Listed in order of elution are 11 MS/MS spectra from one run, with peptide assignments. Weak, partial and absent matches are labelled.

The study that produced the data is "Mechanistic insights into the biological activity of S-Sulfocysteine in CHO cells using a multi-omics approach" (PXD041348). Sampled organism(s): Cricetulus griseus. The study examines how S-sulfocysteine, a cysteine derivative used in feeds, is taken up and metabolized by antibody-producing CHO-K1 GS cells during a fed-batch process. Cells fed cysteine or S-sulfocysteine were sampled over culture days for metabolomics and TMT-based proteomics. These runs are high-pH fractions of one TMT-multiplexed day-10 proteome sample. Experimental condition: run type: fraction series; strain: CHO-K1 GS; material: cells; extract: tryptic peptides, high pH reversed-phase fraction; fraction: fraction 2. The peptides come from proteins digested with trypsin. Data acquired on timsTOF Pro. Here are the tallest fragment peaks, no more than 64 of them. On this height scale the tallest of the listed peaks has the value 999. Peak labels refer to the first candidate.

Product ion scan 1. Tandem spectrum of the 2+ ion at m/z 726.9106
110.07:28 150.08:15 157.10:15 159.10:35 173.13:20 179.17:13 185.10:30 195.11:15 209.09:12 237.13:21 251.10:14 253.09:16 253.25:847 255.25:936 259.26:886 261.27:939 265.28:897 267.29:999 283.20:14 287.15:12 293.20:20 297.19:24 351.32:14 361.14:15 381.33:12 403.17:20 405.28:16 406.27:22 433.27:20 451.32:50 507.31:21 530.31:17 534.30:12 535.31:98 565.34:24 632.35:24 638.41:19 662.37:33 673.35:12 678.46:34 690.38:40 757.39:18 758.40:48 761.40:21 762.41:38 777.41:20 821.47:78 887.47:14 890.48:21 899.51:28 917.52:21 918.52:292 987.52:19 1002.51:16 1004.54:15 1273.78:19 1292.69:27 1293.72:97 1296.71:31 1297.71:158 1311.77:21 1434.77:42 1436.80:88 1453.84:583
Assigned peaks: y6 at 918.52 | b2 at 535.31 | y5 at 821.47 | y1 at 451.32 | b3 at 632.35 | b1 at 406.27 | a2 at 507.31 | b7 at 1002.51 | b6 at 887.47
Top candidate: [+304.2071]-TEPPSADK[+304.2071] 0.90
Calculated monoisotopic mass: 1451.8117 Da

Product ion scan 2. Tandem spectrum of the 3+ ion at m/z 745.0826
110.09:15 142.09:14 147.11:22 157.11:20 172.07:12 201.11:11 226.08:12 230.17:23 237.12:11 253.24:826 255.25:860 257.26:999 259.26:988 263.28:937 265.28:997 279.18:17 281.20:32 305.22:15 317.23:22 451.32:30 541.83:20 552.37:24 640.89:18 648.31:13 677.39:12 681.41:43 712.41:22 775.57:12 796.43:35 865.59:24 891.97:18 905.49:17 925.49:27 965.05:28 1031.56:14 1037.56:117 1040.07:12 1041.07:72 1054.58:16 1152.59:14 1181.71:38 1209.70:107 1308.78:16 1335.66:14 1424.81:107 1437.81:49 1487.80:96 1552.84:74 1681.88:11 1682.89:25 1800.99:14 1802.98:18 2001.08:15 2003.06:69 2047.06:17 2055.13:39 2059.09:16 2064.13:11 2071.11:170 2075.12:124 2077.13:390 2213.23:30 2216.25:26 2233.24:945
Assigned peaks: precursor at 2233.24 | b5 at 1209.70 | b8 at 1552.84 | b7 at 1437.81 | y3 at 681.41 | a5 at 1181.71 | y4 at 796.43 | y1 at 451.32 | y5 at 925.49 | y2 at 552.37 | b2 at 865.59 | b10²⁺ at 891.97 | b6 at 1308.78 | y10 at 1800.99 | y7 at 1152.59 | b9 at 1681.88
Top candidate: [+304.2071]-QK[+304.2071]SEQVEDETK[+304.2071] 0.90
Calculated monoisotopic mass: 2232.2419 Da

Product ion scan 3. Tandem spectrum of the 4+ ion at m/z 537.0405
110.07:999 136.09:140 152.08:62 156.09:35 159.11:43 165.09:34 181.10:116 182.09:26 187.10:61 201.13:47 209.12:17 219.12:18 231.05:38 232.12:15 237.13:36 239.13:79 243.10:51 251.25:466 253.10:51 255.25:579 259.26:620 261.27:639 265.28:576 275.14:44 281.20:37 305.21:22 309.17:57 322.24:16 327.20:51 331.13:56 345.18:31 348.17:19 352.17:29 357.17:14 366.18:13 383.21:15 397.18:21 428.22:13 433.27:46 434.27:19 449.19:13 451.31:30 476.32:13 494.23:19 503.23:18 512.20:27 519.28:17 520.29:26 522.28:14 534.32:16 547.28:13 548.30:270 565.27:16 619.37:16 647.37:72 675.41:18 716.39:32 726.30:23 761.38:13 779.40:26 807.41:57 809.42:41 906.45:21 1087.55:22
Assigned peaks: imm. H at 110.07 | b2 at 548.30 | b3 at 647.37 | b4 at 807.41 | b1 at 433.27 | y1 at 451.31 | C[+57.0215]VHD internal at 512.20 | a4 at 779.40 | tag ion at 305.21 | b5 at 906.45 | HDLQ internal at 494.23 | y3 at 675.41 | a3 at 619.37
Top candidate: [+304.2071]-QDVC[+57.0215]VHDLQAHSK[+304.2071] 0.98
Calculated monoisotopic mass: 2144.1294 Da

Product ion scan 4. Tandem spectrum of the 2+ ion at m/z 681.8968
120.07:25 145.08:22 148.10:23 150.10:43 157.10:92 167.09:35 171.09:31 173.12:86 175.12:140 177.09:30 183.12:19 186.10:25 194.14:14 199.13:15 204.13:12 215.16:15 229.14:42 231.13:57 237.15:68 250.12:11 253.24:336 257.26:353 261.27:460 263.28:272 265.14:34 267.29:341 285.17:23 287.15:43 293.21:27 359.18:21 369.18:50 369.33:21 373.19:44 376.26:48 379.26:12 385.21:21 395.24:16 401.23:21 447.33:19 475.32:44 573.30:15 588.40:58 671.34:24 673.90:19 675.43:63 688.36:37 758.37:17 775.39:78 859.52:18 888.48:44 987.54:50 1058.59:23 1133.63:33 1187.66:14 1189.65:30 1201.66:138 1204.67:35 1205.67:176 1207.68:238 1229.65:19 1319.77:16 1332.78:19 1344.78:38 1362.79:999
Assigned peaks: precursor at 1362.79 | y1 at 175.12 | y7 at 775.39 | b4 at 675.43 | b3 at 588.40 | y9 at 987.54 | b1 at 376.26 | b2 at 475.32 | y8 at 888.48 | y5-H2O²⁺ at 287.15 | y6 at 688.36 | y6-NH3 at 671.34 | a2 at 447.33 | b6 at 859.52 | y7-NH3 at 758.37 | y5-H2O at 573.30
Top candidate: [+304.2071]-AVISPSTVER 0.90
Calculated monoisotopic mass: 1361.7839 Da
Protein match: NADH dehydrogenase [ubiquinone] 1 beta subcomplex subunit 11, mitochondrial (NDUFB11, Q6DQX6)
Residues: 34-43

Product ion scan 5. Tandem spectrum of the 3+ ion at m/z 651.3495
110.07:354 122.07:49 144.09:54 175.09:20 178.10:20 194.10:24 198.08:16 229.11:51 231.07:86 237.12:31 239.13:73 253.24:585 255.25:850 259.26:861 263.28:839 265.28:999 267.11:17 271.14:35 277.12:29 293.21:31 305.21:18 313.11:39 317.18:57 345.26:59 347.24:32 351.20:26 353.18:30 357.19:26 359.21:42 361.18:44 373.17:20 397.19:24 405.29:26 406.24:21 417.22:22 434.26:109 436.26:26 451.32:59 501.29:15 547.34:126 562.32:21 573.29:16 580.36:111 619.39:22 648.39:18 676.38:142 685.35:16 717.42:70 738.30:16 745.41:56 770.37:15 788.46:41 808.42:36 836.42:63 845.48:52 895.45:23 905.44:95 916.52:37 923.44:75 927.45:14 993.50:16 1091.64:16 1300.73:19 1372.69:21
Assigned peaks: imm. H at 110.07 | b3 at 676.38 | b2 at 547.34 | y2 at 580.36 | b1 at 434.26 | b5-H2O at 905.44 | b5 at 923.44 | y3 at 717.42 | b4 at 836.42 | y1 at 451.32 | y5 at 845.48 | y3²⁺ at 359.21 | y4 at 788.46 | y6 at 916.52 | a4 at 808.42 | a5 at 895.45 | b10 at 1372.69 | tag ion at 305.21 | a3 at 648.39
Top candidate: [+304.2071]-EIEC[+57.0215]SIAGAHEK[+304.2071] 0.99
Calculated monoisotopic mass: 1951.0330 Da

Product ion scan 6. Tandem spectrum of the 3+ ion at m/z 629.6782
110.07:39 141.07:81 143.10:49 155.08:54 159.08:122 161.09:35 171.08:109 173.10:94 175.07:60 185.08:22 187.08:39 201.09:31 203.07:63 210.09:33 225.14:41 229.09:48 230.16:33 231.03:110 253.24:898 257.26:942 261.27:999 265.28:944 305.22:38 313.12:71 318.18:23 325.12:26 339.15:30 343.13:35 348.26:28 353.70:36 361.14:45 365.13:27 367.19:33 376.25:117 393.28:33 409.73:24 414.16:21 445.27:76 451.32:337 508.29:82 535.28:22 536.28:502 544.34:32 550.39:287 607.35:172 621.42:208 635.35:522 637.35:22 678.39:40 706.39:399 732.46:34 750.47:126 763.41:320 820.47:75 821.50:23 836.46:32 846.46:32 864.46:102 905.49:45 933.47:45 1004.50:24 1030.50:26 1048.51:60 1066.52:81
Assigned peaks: b3 at 635.35 | b2 at 536.28 | b4 at 706.39 | y1 at 451.32 | b5 at 763.41 | y2 at 550.39 | y3 at 621.42 | a3 at 607.35 | y4 at 750.47 | b1 at 376.25 | b6 at 864.46 | a2 at 508.29 | b8 at 1066.52 | b8-H2O at 1048.51 | GTSD internal at 361.14 | b7-H2O at 933.47 | a4 at 678.39 | tag ion at 305.22 | y4-H2O at 732.46 | a6 at 836.46 | a1 at 348.26 | y5 at 821.50
Top candidate: [+304.2071]-AC[+57.0215]VAGTSDAEAVK[+304.2071] 0.99
Calculated monoisotopic mass: 1886.0065 Da

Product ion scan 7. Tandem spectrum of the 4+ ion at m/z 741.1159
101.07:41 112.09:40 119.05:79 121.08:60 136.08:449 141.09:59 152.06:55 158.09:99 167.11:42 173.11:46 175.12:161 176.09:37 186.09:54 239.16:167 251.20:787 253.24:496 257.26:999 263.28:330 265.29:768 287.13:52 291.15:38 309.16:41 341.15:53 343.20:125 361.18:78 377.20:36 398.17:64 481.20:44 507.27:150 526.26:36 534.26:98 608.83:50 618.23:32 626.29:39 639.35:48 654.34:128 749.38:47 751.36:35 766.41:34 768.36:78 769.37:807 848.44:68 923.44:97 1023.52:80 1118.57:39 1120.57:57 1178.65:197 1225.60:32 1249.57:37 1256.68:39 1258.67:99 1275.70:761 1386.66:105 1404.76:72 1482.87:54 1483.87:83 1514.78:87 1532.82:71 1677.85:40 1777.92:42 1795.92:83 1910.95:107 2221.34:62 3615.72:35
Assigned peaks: b4 at 769.37 | y9 at 1275.70 | imm. Y at 136.08 | b2 at 507.27 | b3 at 654.34 | y14 at 1910.95 | y1-NH3 at 158.09 | y9-NH3 at 1258.67 | y5 at 534.26 | b6 at 923.44 | y11-NH3 at 1514.78 | y13 at 1795.92 | DPGQ internal at 398.17 | y13-H2O at 1777.92 | imm. Q at 101.07 | y12-NH3 at 1677.85 | b9-H2O at 1249.57 | b4-H2O at 751.36 | y11²⁺ at 766.41
Top candidate: [+304.2071]-SDFDPGQDTYQQPPK[+304.2071]DSSGQR 0.99
Calculated monoisotopic mass: 2960.4397 Da
Protein match: Aconitate hydratase, mitochondrial (Aco2, A0A8C2QP39)
Residues: 543-563

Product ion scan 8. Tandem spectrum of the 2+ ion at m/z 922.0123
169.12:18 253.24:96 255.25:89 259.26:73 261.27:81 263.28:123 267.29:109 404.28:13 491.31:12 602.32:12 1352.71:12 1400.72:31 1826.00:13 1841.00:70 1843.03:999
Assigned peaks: precursor at 1843.03 | b1 at 404.28 | y5 at 602.32 | b2 at 491.31 | y12 at 1352.71
Top candidate: [+304.2071]-VSPPLQVSEEQVAR 0.60; else another sequence or form 0.40

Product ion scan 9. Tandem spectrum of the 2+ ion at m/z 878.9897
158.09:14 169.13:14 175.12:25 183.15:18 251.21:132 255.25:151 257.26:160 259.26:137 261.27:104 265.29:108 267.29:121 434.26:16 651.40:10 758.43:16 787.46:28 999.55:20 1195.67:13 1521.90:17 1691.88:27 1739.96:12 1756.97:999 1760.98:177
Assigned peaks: precursor at 1756.97 | y7 at 787.46 | y1 at 175.12 | y9 at 999.55 | b4 at 758.43 | b1 at 434.26 | y1-NH3 at 158.09 | y11 at 1195.67
Top candidate: [+304.2071]-EQPVPDSTTLPLR 0.90
Calculated monoisotopic mass: 1755.9692 Da

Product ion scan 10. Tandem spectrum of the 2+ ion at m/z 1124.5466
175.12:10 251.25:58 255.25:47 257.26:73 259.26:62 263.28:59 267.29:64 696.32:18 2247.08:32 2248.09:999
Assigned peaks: precursor at 2248.09 | y5 at 696.32 | y1 at 175.12
Top candidate: [+304.2071]-TLSPGDNLSTFDTPYC[+57.0215]R 0.60; else another sequence or form 0.40

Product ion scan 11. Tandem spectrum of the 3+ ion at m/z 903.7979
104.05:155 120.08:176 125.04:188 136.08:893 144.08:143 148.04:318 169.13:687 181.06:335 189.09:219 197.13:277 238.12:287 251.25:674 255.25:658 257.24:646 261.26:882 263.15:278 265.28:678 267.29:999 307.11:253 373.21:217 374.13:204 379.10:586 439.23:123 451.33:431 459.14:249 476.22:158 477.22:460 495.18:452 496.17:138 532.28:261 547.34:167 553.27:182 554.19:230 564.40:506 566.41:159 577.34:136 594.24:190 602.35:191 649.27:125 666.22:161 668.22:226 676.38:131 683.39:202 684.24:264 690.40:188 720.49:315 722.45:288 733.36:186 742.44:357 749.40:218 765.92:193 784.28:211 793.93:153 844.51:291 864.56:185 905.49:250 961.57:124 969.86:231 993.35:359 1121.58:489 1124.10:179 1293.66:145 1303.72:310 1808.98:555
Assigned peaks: imm. Y at 136.08 | y2 at 564.40 | y12-H2O²⁺ at 742.44 | y4 at 720.49 | b5 at 668.22 | y6 at 864.56 | imm. M at 104.05 | y7-NH3 at 961.57
Top candidate: [+42.0106]-MESYDNIANQPVVIDNGSGVIK[+304.2071] 0.60; else another sequence or form 0.40